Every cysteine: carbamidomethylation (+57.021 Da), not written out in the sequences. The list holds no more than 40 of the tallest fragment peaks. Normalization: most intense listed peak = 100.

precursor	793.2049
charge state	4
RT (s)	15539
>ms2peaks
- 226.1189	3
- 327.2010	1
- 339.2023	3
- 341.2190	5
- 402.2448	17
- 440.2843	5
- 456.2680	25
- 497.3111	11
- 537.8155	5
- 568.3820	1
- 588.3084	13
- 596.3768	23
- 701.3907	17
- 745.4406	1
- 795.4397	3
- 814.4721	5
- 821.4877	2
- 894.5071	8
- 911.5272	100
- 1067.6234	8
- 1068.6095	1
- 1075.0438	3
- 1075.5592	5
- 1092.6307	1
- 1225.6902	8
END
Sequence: IVAGVGVPQISAIANVAAALEGTGVPLIADGGIR [fairly confident]
Elemental formula: C141H241N39O43; Monoisotopic mass: 3168.7870 Da; Bonds covered: 13 of 33; Source protein: Inosine-5'-monophosphate dehydrogenase (guaB, Q88P22); Protein positions: 308-341; Measured neutral mass: 3168.790 Da
Fragment matches:
ion	m/z
y4	402.2448
y6	588.3084
y7	701.3907
y8	814.4721
y9	911.5272
y9++	456.2680
y11	1067.6234
y13	1225.6902
b4	341.2190
b5	440.2843
b6	497.3111
b7	596.3768
b9	821.4877
b12	1092.6307
y9-NH3	894.5071
a7	568.3820
int. PQ	226.1189
int. VAGV	327.2010
int. PQI	339.2023

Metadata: The sample is from Pseudomonas putida KT2440. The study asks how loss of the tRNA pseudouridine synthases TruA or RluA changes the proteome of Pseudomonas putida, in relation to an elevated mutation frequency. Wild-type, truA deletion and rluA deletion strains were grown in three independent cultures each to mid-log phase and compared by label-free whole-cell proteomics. Sample conditions: strain: PaW85 (KT2440 isogenic); material: whole cells; genotype: truA deletion; medium: M9 glucose + casamino acids; time: mid-log phase. Enzymatic digestion was performed using trypsin. The mass spectrometer used for acquisition was LTQ Orbitrap XL.